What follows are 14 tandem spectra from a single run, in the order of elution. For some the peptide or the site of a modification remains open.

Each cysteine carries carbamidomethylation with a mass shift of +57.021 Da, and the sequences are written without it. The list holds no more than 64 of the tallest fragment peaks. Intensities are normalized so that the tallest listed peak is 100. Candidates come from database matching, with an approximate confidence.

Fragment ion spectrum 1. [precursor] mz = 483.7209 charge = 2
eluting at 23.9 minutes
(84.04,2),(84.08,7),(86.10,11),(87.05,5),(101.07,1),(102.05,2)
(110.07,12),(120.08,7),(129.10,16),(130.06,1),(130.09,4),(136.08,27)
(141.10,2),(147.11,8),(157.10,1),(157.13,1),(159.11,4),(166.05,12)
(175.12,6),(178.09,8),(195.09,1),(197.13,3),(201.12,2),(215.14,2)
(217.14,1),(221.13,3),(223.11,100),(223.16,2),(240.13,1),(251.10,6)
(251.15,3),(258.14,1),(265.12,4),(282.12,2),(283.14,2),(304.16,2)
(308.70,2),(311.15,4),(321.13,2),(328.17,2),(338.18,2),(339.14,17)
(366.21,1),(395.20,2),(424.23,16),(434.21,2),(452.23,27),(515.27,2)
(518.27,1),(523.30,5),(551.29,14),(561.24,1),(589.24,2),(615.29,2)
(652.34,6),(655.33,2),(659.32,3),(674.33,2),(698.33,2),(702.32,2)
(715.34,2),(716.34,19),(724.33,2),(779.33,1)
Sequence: SYGGSHIVM(ox)
Estimated confidence: almost certain, 99%
Theoretical neutral mass: 965.4277 Da
Assigned peaks: 223.11 -> a2 | 136.08 -> imm(Y) | 716.34 -> y7 | 339.14 -> internal GGSH | 110.07 -> imm(H) | 166.05 -> y1 | 86.10 -> imm(L/I) | 251.10 -> b2 | 652.34 -> y7-64 | 265.12 -> y2 | 251.15 -> internal HI | 659.32 -> y6 | 515.27 -> y4 | 395.20 -> internal GSHI | 102.05 -> y1-64 | 702.32 -> b7 | 589.24 -> b6 | 201.12 -> y2-64 | 223.16 -> internal HI-28 | 338.18 -> internal SHI | 698.33 -> y7-18 | 282.12 -> internal GSH | 674.33 -> a7 | 561.24 -> a6

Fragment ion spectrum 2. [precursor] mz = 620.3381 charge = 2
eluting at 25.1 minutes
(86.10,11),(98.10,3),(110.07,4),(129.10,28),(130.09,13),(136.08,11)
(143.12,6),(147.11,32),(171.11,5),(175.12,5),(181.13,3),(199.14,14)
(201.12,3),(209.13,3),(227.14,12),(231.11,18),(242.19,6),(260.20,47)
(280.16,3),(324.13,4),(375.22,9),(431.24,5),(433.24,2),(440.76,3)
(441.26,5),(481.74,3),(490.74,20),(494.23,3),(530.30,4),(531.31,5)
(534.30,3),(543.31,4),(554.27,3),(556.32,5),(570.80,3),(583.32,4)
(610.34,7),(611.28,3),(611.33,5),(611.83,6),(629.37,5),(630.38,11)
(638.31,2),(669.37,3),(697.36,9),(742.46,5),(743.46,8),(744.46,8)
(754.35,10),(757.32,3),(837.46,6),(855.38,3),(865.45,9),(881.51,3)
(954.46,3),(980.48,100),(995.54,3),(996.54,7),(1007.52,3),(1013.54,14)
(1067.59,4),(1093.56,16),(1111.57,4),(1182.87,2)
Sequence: (+26)-VTAERNPADLK
Estimated confidence: about even, 55%
Assigned peaks: 980.48 -> b9 | 260.20 -> y2 | 147.11 -> y1 | 129.10 -> y1-18 | 490.74 -> b9^2 | 1093.56 -> b10 | 199.14 -> a2 | 1013.54 -> y9 | 130.09 -> y1-17 | 227.14 -> b2 | 86.10 -> imm(L/I) | 697.36 -> b6 | 865.45 -> b8 | 375.22 -> y3 | 611.83 -> parent-18^2+i | 837.46 -> a8 | 242.19 -> y2-18 | 611.33 -> parent-18^2 | 543.31 -> y5 | 583.32 -> b5 | 209.13 -> b2-18 | 669.37 -> a6 | 481.74 -> b9-18^2 | 280.16 -> b3-18 | 98.10 -> a1

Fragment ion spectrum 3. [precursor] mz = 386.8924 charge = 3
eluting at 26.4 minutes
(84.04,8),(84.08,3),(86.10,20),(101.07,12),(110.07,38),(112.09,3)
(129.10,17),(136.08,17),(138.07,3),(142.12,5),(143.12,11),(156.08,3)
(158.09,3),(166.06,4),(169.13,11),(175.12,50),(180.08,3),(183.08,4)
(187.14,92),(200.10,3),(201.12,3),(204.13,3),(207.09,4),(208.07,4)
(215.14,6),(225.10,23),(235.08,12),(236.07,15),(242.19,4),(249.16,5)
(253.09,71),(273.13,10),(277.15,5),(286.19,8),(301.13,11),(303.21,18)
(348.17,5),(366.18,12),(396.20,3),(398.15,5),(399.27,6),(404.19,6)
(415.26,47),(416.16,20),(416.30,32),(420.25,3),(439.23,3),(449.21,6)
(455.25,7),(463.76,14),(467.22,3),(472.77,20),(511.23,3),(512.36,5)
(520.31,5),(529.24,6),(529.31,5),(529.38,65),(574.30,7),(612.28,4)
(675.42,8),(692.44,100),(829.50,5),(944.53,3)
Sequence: no reliable match

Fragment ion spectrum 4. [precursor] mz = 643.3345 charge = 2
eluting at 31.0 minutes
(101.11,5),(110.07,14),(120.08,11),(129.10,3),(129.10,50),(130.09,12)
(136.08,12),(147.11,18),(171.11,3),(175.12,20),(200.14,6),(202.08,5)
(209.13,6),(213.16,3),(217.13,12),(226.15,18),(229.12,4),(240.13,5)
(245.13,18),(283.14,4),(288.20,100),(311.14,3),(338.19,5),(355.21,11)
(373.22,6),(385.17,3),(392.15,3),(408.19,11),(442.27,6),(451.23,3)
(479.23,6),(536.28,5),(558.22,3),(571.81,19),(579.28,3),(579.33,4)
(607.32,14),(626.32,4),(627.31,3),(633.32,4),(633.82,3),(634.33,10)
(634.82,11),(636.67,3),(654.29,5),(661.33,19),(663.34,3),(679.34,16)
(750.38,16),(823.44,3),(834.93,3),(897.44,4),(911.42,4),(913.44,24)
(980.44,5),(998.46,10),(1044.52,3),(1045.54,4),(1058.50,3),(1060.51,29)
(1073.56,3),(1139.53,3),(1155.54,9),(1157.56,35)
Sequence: KPFYAP(ox)YDIR
Estimated confidence: more likely than not, 70%
Assigned peaks: 288.20 -> y2 | 1157.56 -> y9 | 1060.51 -> y8 | 913.44 -> y7 | 175.12 -> y1 | 661.33 -> y5-18 | 245.13 -> internal PF | 226.15 -> b2 | 679.34 -> y5 | 750.38 -> y6 | 607.32 -> b5 | 217.13 -> internal PF-28 | 136.08 -> imm(Y) | 120.08 -> imm(F) | 408.19 -> internal PFY | 355.21 -> b3-18 | 634.82 -> parent-17^2 | 998.46 -> b8 | 634.33 -> parent-18^2 | 479.23 -> internal PFYA | 373.22 -> b3 | 209.13 -> b2-17 | 980.44 -> b8-18 | 536.28 -> b4 | 101.11 -> a1 | 283.14 -> internal FY-28 | 229.12 -> internal DI | 579.33 -> a5 | 311.14 -> internal FY | 392.15 -> internal P(ox)YD | 579.28 -> y9^2

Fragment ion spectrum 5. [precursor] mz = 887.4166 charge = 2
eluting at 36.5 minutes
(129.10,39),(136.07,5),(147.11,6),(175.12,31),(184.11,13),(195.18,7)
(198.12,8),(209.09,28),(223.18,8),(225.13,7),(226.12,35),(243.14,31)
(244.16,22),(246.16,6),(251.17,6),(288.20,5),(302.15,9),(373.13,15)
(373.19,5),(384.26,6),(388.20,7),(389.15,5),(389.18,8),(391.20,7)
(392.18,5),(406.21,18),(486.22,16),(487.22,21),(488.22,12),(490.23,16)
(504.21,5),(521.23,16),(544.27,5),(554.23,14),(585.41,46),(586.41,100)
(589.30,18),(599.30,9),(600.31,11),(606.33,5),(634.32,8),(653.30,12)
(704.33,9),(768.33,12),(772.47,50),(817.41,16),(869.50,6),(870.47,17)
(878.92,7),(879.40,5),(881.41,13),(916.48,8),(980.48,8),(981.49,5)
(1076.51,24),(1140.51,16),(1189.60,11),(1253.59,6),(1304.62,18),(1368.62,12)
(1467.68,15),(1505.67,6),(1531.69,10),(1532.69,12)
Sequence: NKYDICVLDVM(diox)M(ox)PK
Estimated confidence: highly likely, 90%
Theoretical neutral mass: 1772.8147 Da
Assigned peaks: 129.10 -> y1-18 | 226.12 -> b2-17 | 243.14 -> b2 | 1076.51 -> y9-64 | 244.16 -> y2 | 406.21 -> b3 | 1304.62 -> y11-64 | 589.30 -> y5-64 | 1140.51 -> y9 | 490.23 -> y4-64 | 817.41 -> y7-64 | 521.23 -> b4 | 1467.68 -> y12-64 | 554.23 -> y4 | 881.41 -> y7 | 488.22 -> internal DICV | 1532.69 -> y12+i | 768.33 -> y6 | 653.30 -> y5 | 1368.62 -> y11 | 1189.60 -> y10-64 | 1531.69 -> y12 | 704.33 -> y6-64 | 980.48 -> y8 | 634.32 -> b5 | 389.18 -> b3-17 | 916.48 -> y8-64 | 388.20 -> b3-18 | 391.20 -> y3 | 225.13 -> b2-18 | 147.11 -> y1 | 1253.59 -> y10 | 392.18 -> internal YDI | 136.07 -> imm(Y) | 373.19 -> y3-18 | 606.33 -> a5 | 504.21 -> b4-17 | 389.15 -> internal DIC

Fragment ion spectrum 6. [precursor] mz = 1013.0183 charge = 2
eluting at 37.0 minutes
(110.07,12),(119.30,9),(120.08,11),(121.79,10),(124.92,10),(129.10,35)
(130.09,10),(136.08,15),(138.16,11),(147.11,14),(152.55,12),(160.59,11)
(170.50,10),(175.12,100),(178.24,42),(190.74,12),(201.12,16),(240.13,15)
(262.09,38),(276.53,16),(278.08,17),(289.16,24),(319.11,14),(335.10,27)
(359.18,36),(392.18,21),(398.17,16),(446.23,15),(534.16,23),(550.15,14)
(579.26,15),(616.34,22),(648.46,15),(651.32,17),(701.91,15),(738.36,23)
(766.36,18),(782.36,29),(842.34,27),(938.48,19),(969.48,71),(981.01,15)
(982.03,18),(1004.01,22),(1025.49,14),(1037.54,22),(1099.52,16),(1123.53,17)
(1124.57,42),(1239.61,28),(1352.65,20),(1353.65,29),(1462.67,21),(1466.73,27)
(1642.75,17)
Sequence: KTTDLLNN(deam)SVTVSAGSNFR
Estimated confidence: almost certain, 98%
Theoretical neutral mass: 2024.0174 Da
Assigned peaks: 175.12 -> y1 | 1124.57 -> y11 | 1353.65 -> y13 | 1239.61 -> y12 | 1466.73 -> y14 | 738.36 -> y7 | 1004.01 -> parent-18^2 | 1037.54 -> y10 | 938.48 -> y9 | 651.32 -> y6 | 446.23 -> b4 | 120.08 -> imm(F)

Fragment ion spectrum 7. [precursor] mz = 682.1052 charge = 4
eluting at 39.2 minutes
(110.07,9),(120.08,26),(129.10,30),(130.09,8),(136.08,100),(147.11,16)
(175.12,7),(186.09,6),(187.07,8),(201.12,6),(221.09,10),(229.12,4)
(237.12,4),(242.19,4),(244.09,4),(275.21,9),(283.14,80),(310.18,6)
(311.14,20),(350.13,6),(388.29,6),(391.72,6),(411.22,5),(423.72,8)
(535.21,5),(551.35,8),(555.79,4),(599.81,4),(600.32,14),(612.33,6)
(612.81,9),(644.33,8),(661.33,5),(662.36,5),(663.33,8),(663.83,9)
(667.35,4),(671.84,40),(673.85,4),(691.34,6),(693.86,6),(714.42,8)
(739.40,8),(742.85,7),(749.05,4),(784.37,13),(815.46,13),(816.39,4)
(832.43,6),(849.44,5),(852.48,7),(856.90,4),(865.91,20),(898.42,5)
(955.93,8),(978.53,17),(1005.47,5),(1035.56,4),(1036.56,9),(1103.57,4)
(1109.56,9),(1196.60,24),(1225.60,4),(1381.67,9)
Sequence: IDLHRPYVDDILLVNDAGEPM(ox)RR selected as M+2
Estimated confidence: about even, 45%
Assigned peaks: 136.08 -> imm(Y) | 612.81 -> b10^2 | 110.07 -> imm(H) | 175.12 -> y1 | 832.43 -> y21^3 | 693.86 -> y12^2 | 201.12 -> a2 | 244.09 -> internal DAG | 749.05 -> y19^3 | 229.12 -> b2

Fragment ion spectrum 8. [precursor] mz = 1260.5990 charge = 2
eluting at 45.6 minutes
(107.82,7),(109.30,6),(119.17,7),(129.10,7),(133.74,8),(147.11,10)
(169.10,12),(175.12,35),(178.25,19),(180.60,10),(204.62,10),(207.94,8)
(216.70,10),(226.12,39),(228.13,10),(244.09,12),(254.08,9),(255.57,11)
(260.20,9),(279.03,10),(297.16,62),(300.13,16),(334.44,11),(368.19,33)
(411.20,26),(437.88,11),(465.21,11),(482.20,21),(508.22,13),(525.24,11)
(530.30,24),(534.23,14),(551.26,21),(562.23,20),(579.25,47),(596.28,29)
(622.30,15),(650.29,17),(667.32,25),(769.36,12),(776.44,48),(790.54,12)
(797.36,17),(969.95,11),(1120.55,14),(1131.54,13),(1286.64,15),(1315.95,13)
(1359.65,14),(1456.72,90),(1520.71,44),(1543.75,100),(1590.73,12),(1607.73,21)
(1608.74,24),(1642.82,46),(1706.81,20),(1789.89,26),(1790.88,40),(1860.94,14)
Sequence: not identified

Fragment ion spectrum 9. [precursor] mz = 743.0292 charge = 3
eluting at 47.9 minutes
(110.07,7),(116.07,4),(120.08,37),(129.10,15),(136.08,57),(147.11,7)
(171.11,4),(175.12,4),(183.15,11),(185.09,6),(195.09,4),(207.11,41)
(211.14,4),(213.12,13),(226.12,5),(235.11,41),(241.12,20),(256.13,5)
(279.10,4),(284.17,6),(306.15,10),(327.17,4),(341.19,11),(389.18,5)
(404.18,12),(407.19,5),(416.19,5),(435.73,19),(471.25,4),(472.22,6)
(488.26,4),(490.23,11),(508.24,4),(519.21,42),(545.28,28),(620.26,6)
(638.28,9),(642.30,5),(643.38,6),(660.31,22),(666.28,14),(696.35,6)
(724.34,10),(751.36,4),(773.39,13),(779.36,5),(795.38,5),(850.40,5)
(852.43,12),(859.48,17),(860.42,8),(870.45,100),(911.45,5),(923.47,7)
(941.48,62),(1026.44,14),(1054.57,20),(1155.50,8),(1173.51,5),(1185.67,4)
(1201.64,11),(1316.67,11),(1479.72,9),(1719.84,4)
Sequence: YAATTPE(me)YDFIAPIDGFGHK
Estimated confidence: highly likely, 85%
Theoretical neutral mass: 2226.0633 Da
Assigned peaks: 870.45 -> y8 | 941.48 -> y9 | 136.08 -> imm(Y) | 519.21 -> internal PE(me)YD | 235.11 -> b2 | 207.11 -> a2 | 120.08 -> imm(F) | 545.28 -> y5 | 660.31 -> y6 | 1054.57 -> y10 | 241.12 -> internal PE(me) | 435.73 -> y8^2 | 129.10 -> y1-18 | 666.28 -> internal PE(me)YDF | 1026.44 -> b9 | 213.12 -> internal PE(me)-28 | 773.39 -> y7 | 404.18 -> internal PE(me)Y | 852.43 -> y8-18 | 183.15 -> internal PI-28 | 1316.67 -> y12 | 490.23 -> b5-18 | 341.19 -> y3 | 1201.64 -> y11 | 306.15 -> b3 | 1479.72 -> y13 | 860.42 -> y15^2 | 1155.50 -> b10-18 | 110.07 -> imm(H) | 147.11 -> y1 | 923.47 -> y9-18 | 284.17 -> y2 | 779.36 -> internal PE(me)YDFI | 389.18 -> b4-18 | 407.19 -> b4 | 1173.51 -> b10 | 642.30 -> y6-18 | 471.25 -> y9^2 | 279.10 -> internal YD | 1719.84 -> y15 | 195.09 -> internal GH | 508.24 -> b5 | 488.26 -> y4 | 211.14 -> internal PI

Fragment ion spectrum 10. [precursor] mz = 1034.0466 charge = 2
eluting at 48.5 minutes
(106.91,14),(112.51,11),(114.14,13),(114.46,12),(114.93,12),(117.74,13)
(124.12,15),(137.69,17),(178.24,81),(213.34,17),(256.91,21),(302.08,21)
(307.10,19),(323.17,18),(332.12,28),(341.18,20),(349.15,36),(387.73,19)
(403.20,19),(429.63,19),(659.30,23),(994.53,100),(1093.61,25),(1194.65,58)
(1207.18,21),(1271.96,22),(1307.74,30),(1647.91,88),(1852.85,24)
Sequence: QGYAPAATITVPAEAAAVD(-h2o)LR
Estimated confidence: less likely, 20%
Could also be: QGYAPAATITVPAE(-h2o)AAAVDLR, less likely, 15%
These differ only in where the modification sits.
Assigned peaks for the leading candidate: 994.53 -> y10 | 1647.91 -> y17 | 1194.65 -> y12 | 349.15 -> b3 | 1307.74 -> y13 | 332.12 -> b3-17 | 1093.61 -> y11 | 341.18 -> internal PAAT | 403.20 -> internal YAPA

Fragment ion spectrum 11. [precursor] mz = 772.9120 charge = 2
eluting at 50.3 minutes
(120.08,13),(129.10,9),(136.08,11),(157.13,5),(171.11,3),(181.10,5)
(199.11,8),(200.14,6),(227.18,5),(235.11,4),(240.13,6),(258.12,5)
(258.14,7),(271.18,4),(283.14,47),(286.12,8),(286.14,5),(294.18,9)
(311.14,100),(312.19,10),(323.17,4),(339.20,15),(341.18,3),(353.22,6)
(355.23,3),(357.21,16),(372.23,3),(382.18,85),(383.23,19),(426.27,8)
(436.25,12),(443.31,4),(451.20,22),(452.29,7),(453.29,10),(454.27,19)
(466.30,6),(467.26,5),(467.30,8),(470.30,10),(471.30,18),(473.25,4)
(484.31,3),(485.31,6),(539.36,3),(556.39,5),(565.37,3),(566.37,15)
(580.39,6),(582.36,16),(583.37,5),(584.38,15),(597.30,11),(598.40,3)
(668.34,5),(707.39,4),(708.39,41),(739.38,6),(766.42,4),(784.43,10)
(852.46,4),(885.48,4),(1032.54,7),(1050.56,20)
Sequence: FYAIPTIAAKW(ox)TF
Estimated confidence: more likely than not, 70%
Assigned peaks: 311.14 -> b2 | 382.18 -> b3 | 283.14 -> a2 | 451.20 -> y3-18 | 1050.56 -> y9 | 454.27 -> internal PTIAA | 383.23 -> internal AIPT | 582.36 -> internal PTIAAK | 357.21 -> internal TIAA | 120.08 -> imm(F) | 136.08 -> imm(Y) | 597.30 -> y4 | 312.19 -> internal IPT | 294.18 -> internal IPT-18 | 199.11 -> internal PT | 1032.54 -> y9-18 | 739.38 -> y6 | 200.14 -> internal AK | 668.34 -> y5 | 181.10 -> internal PT-18 | 235.11 -> internal YA | 271.18 -> internal AAK | 473.25 -> internal AAKW(ox) | 852.46 -> y7 | 171.11 -> internal PT-28

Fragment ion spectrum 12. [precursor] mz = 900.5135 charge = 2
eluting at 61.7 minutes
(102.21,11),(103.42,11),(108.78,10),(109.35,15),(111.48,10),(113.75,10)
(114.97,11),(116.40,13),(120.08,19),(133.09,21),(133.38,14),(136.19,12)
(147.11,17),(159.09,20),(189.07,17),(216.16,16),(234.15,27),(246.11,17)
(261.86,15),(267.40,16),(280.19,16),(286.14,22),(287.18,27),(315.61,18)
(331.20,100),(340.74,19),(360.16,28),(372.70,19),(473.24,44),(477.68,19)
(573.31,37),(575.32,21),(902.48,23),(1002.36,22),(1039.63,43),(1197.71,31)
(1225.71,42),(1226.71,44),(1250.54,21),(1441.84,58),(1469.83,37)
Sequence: (ac)-VGLFRPITLWPFPSK
Estimated confidence: less likely, 30%
Assigned peaks: 331.20 -> y3 | 1441.84 -> a12 | 1226.71 -> b10+i | 1039.63 -> b9 | 1225.71 -> b10 | 1469.83 -> b12 | 1197.71 -> a10 | 234.15 -> y2 | 575.32 -> y5 | 159.09 -> imm(W) | 120.08 -> imm(F) | 147.11 -> y1

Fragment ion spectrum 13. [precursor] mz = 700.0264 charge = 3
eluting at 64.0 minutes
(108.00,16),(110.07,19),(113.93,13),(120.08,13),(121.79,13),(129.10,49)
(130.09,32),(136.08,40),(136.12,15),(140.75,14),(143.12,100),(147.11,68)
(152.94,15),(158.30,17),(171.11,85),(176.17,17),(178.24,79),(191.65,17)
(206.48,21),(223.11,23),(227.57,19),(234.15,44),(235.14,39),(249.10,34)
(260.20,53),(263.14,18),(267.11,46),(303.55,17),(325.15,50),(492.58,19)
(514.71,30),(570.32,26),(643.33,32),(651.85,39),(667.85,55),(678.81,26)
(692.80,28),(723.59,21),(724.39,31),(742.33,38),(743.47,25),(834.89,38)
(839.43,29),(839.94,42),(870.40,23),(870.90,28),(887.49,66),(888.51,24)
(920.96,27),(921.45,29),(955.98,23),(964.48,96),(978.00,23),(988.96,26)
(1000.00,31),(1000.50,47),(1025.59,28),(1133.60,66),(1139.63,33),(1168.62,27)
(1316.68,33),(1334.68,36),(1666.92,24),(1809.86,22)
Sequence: VASYTEIPEVIDQLLEIK with a calcium ion in place of two protons (+37.947 Da); the site is not settled
Estimated confidence: highly likely, 90%
Assigned peaks: 143.12 -> a2 | 964.48 -> y16^2 | 171.11 -> b2 | 147.11 -> y1 | 667.85 -> y11^2 | 260.20 -> y2 | 129.10 -> y1-18 | 1000.50 -> y17^2+i | 839.94 -> y14^2+i | 136.08 -> imm(Y) | 1334.68 -> y11 | 1316.68 -> y11-18 | 643.33 -> y16^3 | 130.09 -> y1-17 | 1000.00 -> y17^2 | 724.39 -> y12^2 | 839.43 -> y14^2 | 920.96 -> y15^2 | 743.47 -> y6

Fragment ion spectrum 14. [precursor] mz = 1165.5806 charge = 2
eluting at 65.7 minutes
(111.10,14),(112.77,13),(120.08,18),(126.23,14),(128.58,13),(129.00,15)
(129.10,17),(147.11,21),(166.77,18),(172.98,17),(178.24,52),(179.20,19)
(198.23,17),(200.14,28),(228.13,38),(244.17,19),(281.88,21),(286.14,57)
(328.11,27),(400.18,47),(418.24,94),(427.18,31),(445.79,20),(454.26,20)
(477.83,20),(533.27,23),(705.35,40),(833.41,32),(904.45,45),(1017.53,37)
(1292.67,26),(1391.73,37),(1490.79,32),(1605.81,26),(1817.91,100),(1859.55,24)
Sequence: DGLNIPDDVVQFIAQTAN(deam)GSVR
Estimated confidence: almost certain, 99%
Theoretical neutral mass: 2329.1550 Da
Assigned peaks: 1817.91 -> y17 | 418.24 -> y4 | 286.14 -> b3 | 400.18 -> b4 | 904.45 -> y9 | 705.35 -> y7 | 228.13 -> internal LN | 1017.53 -> y10 | 1391.73 -> y13 | 833.41 -> y8 | 1490.79 -> y14 | 427.18 -> internal PDDV | 200.14 -> internal LN-28 | 328.11 -> internal PDD | 1605.81 -> y15 | 1292.67 -> y12 | 533.27 -> y5 | 120.08 -> imm(F)

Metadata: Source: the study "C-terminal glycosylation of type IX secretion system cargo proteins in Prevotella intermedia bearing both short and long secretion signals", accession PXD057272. The sample was prepared from Prevotella intermedia ATCC 25611 = DSM 20706. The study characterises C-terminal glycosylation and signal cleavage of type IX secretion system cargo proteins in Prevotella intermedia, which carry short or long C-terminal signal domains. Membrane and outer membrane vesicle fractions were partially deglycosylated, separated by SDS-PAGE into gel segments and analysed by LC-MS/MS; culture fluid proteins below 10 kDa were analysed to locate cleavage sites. Anaerobic culture 24 h; membrane, vesicle and culture fluid fractions; partial TFMS deglycosylation; SDS-PAGE into 12 gel segments, in-gel trypsin digestion; nanoLC-MS/MS on Orbitrap Fusion Lumos with FAIMS (-25/-45 V), HCD and targeted CID. The sample: strain: ATCC 25611; medium: brain-heart infusion and tryptic soy broth with hemin, vitamin K and cysteine; time: 24 h growth. Protease used: trypsin. The instrument in this experiment was Orbitrap Fusion Lumos.